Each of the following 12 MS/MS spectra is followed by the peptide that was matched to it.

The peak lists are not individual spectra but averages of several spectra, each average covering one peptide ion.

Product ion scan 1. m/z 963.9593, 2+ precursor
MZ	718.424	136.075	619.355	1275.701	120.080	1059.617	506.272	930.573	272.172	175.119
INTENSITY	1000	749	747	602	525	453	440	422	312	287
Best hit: SSSENM(ox)SEELVVLSFPR (confidence 0.99)
Ion assignments:
y(1) 175.119
y(2) 272.172
y(4) 506.272
y(5) 619.355
y(6) 718.424
y(8) 930.573
y(9) 1059.617
y(11) 1275.701
imm(F) 120.080

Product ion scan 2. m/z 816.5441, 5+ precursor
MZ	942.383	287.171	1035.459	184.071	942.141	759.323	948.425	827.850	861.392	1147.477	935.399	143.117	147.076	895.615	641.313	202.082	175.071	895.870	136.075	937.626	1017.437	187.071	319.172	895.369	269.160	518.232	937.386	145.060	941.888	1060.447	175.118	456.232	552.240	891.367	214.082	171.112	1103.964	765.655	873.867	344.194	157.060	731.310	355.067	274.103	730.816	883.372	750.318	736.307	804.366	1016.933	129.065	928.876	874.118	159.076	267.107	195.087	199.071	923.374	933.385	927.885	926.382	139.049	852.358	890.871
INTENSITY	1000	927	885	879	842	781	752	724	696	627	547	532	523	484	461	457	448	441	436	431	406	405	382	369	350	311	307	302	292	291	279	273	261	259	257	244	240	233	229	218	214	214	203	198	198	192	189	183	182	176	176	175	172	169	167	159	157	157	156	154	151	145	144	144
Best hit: GSGLGESSGFGHHESSSGQSSSYSQHGSGSGHSSGYGQHGSR (confidence 0.90)
Ion assignments:
y(1) 175.118
y(3) 319.172
y(4) 456.232
y(6) 641.313
y(7) 804.366
y(8) 861.392
y(9) 948.425
y(10) 1035.459
y(10)++ 518.232
y(15)++ 730.816
y(16)++ 759.323
y(17)++ 827.850
y(17)+++ 552.240
y(19)++ 935.399
y(20)++ 1016.933
y(21)++ 1060.447
y(22)++ 1103.964
y(22)+++ 736.307
y(23)++ 1147.477
b(2) 145.060
b(3) 202.082
y(10)-H2O 1017.437
y(16)-H2O++ 750.318
y(18)-NH3++ 883.372
y(19)-H2O++ 926.382
b(3)-H2O 184.071
b(20)-H2O++ 927.885
int GL-CO 143.117
int SS-CO 147.076
int SS-H2O 157.060
int GE-CO 159.076
int GL 171.112
int SS 175.071
int GE 187.071
int GH 195.087
int HE 267.107
int GES 274.103
imm(Y) 136.075
y(15)++ isotope 731.310

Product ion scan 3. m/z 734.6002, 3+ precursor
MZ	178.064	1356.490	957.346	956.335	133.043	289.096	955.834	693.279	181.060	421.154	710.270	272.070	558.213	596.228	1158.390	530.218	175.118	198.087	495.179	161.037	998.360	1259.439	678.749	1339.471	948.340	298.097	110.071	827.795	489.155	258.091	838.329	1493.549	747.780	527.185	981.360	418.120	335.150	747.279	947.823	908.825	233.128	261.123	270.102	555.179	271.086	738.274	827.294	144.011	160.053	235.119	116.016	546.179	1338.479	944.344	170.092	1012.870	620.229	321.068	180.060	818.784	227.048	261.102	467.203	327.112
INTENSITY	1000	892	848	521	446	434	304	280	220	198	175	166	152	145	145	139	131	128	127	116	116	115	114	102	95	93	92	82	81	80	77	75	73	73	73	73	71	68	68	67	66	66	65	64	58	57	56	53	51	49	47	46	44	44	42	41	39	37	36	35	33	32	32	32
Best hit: C(cam)QPYC(cam)HPTC(cam)C(cam)QNTC(cam)C(cam)R (confidence 0.99)
Ion assignments:
y(1) 175.118
y(2) 335.150
y(3) 495.179
y(4) 596.228
y(5) 710.270
y(6) 838.329
y(7) 998.360
y(8) 1158.390
y(9) 1259.439
y(10) 1356.490
y(10)++ 678.749
y(11) 1493.549
y(11)++ 747.279
y(12)++ 827.294
y(13)++ 908.825
y(14)++ 957.346
b(2) 289.096
y(10)-H2O 1338.479
y(10)-NH3 1339.471
y(12)-NH3++ 818.784
y(14)-H2O++ 948.340
y(15)-NH3++ 1012.870
b(2)-H2O 271.086
b(2)-NH3 272.070
a(1) 133.043
a(2) 261.102
int PY-CO 233.128
int HP 235.119
int PY 261.123
int C(cam)H-CO 270.102
int C(cam)H 298.097
int C(cam)C(cam) 321.068
int PYC(cam) 421.154
int PYC(cam)H 558.213
imm(H) 110.071
y(11)++ isotope 747.780
y(12)++ isotope 827.795

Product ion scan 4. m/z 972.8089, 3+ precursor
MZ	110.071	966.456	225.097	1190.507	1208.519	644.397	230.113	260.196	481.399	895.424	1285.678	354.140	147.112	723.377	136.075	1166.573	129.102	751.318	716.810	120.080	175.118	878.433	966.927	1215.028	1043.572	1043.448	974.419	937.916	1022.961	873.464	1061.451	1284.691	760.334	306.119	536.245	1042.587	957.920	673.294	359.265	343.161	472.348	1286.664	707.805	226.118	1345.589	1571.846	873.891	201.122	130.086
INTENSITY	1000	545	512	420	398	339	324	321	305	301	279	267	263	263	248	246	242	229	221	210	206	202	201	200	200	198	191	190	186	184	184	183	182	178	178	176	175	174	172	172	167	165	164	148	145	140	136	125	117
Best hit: HSELSYQESFHSSINQGLNNGDLVLK (confidence 0.99)
Ion assignments:
y(1) 147.112
y(2) 260.196
y(3) 359.265
y(4) 472.348
y(6) 644.397
y(10) 1042.587
y(12) 1284.691
y(15) 1571.846
b(2) 225.097
b(3) 354.140
b(8) 974.419
b(9) 1061.451
b(10) 1208.519
b(11) 1345.589
b(11)++ 673.294
b(12)++ 716.810
b(13)++ 760.334
b(15)++ 873.891
b(16)++ 937.916
b(18)++ 1022.961
y(1)-H2O 129.102
y(1)-NH3 130.086
b(5)-H2O 536.245
b(9)-H2O 1043.448
b(10)-H2O 1190.507
b(12)-H2O++ 707.805
b(13)-H2O++ 751.318
b(17)-NH3++ 957.920
int LS 201.122
imm(H) 110.071
imm(F) 120.080
imm(Y) 136.075
y(12) isotope 1285.678
y(12) 2nd isotope 1286.664

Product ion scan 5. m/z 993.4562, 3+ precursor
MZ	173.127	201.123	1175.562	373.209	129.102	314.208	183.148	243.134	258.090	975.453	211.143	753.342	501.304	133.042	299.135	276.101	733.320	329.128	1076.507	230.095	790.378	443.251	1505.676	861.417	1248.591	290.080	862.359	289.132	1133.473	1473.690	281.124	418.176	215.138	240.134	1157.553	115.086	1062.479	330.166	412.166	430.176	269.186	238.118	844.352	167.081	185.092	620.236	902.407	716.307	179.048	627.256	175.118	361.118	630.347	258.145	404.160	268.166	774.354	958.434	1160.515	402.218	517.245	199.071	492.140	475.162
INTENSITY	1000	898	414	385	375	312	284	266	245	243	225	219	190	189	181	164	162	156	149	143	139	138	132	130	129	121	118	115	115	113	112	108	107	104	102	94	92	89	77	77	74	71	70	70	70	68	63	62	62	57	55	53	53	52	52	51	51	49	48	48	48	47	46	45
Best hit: SLLESEDC(cam)KLPSNPC(cam)ATTNAC(cam)EKPIGS (confidence 0.99)
Ion assignments:
y(4) 373.209
y(5) 501.304
y(6) 630.347
y(7) 790.378
y(8) 861.417
y(9) 975.453
y(10) 1076.507
y(12) 1248.591
y(14) 1505.676
y(14)++ 753.342
y(17)++ 902.407
y(21)++ 1160.515
b(2) 201.123
b(3) 314.208
b(4) 443.251
b(7) 774.354
b(9) 1062.479
b(10) 1175.562
b(13) 1473.690
y(3)-H2O 258.145
y(9)-NH3 958.434
b(10)-H2O 1157.553
a(2) 173.127
int PS-H2O 167.081
int LP-CO 183.148
int PS 185.092
int LP 211.143
int LE-CO 215.138
int PC(cam)-CO 230.095
int LE 243.134
int PC(cam) 258.090
int PIG 268.166
int PSN-H2O 281.124
int C(cam)K 289.132
int C(cam)E 290.080
int PSN 299.135
int PC(cam)A 329.128
int LES 330.166
int AC(cam)E 361.118
int C(cam)KL 402.218
int DC(cam)K 404.160
int C(cam)EK 418.176
int PC(cam)AT 430.176
int NAC(cam)E 475.162
int SEDC(cam) 492.140
int DC(cam)KL 517.245
int PSNPC(cam)A 627.256
imm(C(cam)) 133.042

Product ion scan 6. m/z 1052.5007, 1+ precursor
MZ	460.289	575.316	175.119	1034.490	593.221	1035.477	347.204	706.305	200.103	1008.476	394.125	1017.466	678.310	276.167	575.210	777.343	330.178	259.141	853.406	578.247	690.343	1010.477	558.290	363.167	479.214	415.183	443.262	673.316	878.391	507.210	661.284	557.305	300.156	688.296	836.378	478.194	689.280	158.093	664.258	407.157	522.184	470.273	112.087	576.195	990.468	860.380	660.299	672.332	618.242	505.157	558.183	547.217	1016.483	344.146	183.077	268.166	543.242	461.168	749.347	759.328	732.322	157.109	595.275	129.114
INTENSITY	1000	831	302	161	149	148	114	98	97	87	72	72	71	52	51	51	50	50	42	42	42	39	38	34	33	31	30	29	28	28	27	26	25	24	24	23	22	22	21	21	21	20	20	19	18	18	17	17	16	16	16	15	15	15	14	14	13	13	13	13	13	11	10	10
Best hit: AQYDDIATR (confidence 0.99)
Ion assignments:
y(1) 175.119
y(2) 276.167
y(3) 347.204
y(4) 460.289
y(5) 575.316
y(6) 690.343
y(7) 853.406
b(2) 200.103
b(3) 363.167
b(4) 478.194
b(5) 593.221
b(6) 706.305
b(7) 777.343
b(8) 878.391
y(1)-H2O 157.109
y(4)-NH3 443.262
y(5)-H2O 557.305
y(5)-NH3 558.290
y(6)-H2O 672.332
y(6)-NH3 673.316
y(7)-NH3 836.378
b(4)-NH3 461.168
b(5)-H2O 575.210
b(5)-NH3 576.195
b(6)-H2O 688.296
b(6)-NH3 689.280
b(7)-H2O 759.328
b(8)-H2O 860.380
a(6) 678.310
a(7) 749.347
p-H2O 1034.490
p-NH3 1035.477
int DIA 300.156
int DDI 344.146
int YDD 394.125
int QYD 407.157
int DDIA 415.183
int YDDI 507.210
int QYDD 522.184
imm(R-NH3) 112.087
imm(R) 129.114

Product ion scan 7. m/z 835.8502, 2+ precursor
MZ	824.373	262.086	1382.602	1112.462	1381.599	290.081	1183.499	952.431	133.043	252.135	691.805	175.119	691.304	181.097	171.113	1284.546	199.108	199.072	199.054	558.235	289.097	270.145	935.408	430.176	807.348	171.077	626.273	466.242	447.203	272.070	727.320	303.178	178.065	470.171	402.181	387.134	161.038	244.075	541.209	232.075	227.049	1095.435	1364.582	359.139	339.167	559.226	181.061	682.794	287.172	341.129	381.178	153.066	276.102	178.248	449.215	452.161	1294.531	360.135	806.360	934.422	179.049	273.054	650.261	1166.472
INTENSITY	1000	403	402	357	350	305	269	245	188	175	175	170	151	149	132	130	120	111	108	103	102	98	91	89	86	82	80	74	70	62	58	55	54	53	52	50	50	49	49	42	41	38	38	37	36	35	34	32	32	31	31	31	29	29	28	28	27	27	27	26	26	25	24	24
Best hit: C(cam)EPTSC(cam)QTSC(cam)TLAR (confidence 0.90)
Ion assignments:
y(1) 175.119
y(10) 1183.499
y(11) 1284.546
y(12) 1381.599
y(12)++ 691.304
b(2) 290.081
b(3) 387.134
y(10)-NH3 1166.472
y(12)-NH3 1364.582
y(12)-NH3++ 682.794
b(2)-H2O 272.070
b(4)-H2O 470.171
a(1) 133.043
a(2) 262.086
a(3) 359.139
y(12)++ isotope 691.805
y(12) isotope 1382.602

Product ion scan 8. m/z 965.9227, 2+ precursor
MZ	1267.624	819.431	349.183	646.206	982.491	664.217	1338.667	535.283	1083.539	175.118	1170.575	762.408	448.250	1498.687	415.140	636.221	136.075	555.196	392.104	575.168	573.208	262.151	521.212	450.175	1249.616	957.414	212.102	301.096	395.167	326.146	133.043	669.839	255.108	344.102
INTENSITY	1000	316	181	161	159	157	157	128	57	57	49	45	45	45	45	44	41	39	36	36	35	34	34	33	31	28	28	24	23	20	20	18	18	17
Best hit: AGGSC(cam)C(cam)APSTYGGGLSVSSR (confidence 0.99)
Ion assignments:
y(1) 175.118
y(2) 262.151
y(3) 349.183
y(4) 448.250
y(5) 535.283
y(8) 762.408
y(9) 819.431
y(10) 982.491
y(11) 1083.539
y(12) 1170.575
y(13) 1267.624
y(14) 1338.667
y(14)++ 669.839
y(15) 1498.687
b(7) 664.217
y(13)-H2O 1249.616
b(4)-H2O 255.108
b(5)-H2O 415.140
b(6)-H2O 575.168
b(7)-H2O 646.206
a(7) 636.221
p-NH3++ 957.414
int C(cam)C(cam)A 392.104
imm(C(cam)) 133.043
imm(Y) 136.075

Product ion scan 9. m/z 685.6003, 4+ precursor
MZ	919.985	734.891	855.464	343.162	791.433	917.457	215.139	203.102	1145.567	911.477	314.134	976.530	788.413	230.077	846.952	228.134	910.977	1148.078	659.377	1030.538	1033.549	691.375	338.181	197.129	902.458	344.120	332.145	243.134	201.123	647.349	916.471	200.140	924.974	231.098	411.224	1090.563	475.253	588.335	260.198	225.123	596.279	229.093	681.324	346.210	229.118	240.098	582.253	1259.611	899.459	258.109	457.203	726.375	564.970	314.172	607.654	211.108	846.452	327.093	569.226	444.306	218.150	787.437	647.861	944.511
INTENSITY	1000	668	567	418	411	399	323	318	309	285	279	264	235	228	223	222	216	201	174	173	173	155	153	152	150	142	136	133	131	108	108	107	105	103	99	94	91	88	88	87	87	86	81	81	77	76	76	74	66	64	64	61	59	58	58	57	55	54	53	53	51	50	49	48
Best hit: TTEIDNNIEQISSYKSEITELRR (confidence 0.99)
Ion assignments:
y(3) 444.306
y(10)++ 647.861
y(11)++ 691.375
y(12)++ 734.891
y(13)++ 791.433
y(14)++ 855.464
y(15)++ 919.985
y(16)++ 976.530
y(17)++ 1033.549
y(18)++ 1090.563
y(19)++ 1148.078
b(2) 203.102
b(3) 332.145
y(12)-NH3++ 726.375
y(14)-NH3++ 846.952
y(15)-H2O++ 910.977
y(15)-NH3++ 911.477
b(3)-H2O 314.134
int IT-H2O 197.129
int NI-CO 200.140
int IS 201.123
int IT 215.139
int EI-H2O 225.123
int NI 228.134
int NN 229.093
int ID 229.118
int DN 230.077
int TE 231.098
int EQ-H2O 240.098
int EI 243.134
int EQ 258.109
int IDN 343.162
int DNN 344.120
int IDNN 457.203

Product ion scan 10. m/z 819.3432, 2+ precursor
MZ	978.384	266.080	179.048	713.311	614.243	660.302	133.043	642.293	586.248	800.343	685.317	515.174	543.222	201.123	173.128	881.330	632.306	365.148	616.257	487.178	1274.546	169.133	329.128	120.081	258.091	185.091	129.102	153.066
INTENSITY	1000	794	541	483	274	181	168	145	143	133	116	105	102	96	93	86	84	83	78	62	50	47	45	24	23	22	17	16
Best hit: VEGTC(cam)LPPC(cam)C(cam)VVSC(cam) (confidence 0.90)
Ion assignments:
y(1) 179.048
y(2) 266.080
y(3) 365.148
y(7) 881.330
y(8) 978.384
b(6) 660.302
b(6)-H2O 642.293
a(2) 201.123
a(6) 632.306
int PC(cam) 258.091
int PPC(cam)C(cam) 515.174
int PPC(cam)C(cam)V 614.243
int PC(cam)C(cam)VV 616.257
int PPC(cam)C(cam)VV 713.311
imm(C(cam)) 133.043

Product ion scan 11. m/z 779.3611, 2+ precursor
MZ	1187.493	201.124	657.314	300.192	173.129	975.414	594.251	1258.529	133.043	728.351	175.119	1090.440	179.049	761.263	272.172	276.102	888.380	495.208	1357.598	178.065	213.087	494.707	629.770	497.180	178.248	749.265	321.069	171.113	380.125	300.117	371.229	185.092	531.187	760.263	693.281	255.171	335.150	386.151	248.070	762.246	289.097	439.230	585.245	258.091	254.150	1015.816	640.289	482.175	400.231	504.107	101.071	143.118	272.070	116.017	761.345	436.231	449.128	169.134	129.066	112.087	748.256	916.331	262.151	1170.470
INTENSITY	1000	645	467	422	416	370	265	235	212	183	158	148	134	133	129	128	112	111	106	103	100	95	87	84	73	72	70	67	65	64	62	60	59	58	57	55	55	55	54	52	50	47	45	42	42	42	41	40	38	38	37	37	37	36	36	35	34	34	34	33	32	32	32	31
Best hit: TVVAPDSC(cam)APC(cam)QPR (confidence 0.99)
Ion assignments:
y(1) 175.119
y(2) 272.172
y(3) 400.231
y(5) 657.314
y(6) 728.351
y(7) 888.380
y(8) 975.414
y(9) 1090.440
y(10) 1187.493
y(10)++ 594.251
y(11) 1258.529
y(11)++ 629.770
y(12) 1357.598
b(2) 201.124
b(3) 300.192
b(4) 371.229
y(5)-NH3 640.289
y(10)-NH3 1170.470
y(10)-H2O++ 585.245
a(2) 173.129
int VA-CO 143.118
int VA 171.113
int PD-CO 185.092
int PD 213.087
int SC(cam) 248.070
int PC(cam) 258.091
int C(cam)Q 289.097
int PDS 300.117
int PC(cam)Q 386.151
int PDSC(cam)A 531.187
imm(Q) 101.071
imm(R-NH3) 112.087
imm(C(cam)) 133.043

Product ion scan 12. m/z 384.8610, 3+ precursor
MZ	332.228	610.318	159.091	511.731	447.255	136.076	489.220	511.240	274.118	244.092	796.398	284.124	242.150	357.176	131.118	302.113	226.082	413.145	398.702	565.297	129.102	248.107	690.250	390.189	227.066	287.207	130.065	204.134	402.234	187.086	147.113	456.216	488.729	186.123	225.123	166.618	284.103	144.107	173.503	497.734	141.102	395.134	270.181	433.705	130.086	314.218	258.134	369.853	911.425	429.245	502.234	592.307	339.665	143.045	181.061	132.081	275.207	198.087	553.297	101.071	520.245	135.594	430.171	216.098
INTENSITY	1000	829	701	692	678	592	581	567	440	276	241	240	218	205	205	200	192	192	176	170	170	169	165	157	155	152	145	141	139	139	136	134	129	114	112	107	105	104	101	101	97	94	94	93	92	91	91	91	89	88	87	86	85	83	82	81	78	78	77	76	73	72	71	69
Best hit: IQDWYDKKG (confidence 0.99)
Ion assignments:
y(2) 204.134
y(3) 332.228
y(3)++ 166.618
y(4) 447.255
y(5) 610.318
y(6) 796.398
y(6)++ 398.702
y(7) 911.425
y(7)++ 456.216
y(8)++ 520.245
b(2) 242.150
b(3) 357.176
y(2)-H2O 186.123
y(3)-H2O 314.218
y(4)-H2O 429.245
y(5)-H2O 592.307
y(6)-NH3++ 390.189
y(8)-H2O++ 511.240
y(8)-NH3++ 511.731
b(2)-NH3 225.123
int QD-CO 216.098
int QD 244.092
int DW-CO 274.118
int DW 302.113
int QDW 430.171
imm(Q) 101.071
imm(Y) 136.076
imm(W) 159.091

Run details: The biological source of the sample is Homo sapiens. The spectra were recorded with HCD fragmentation.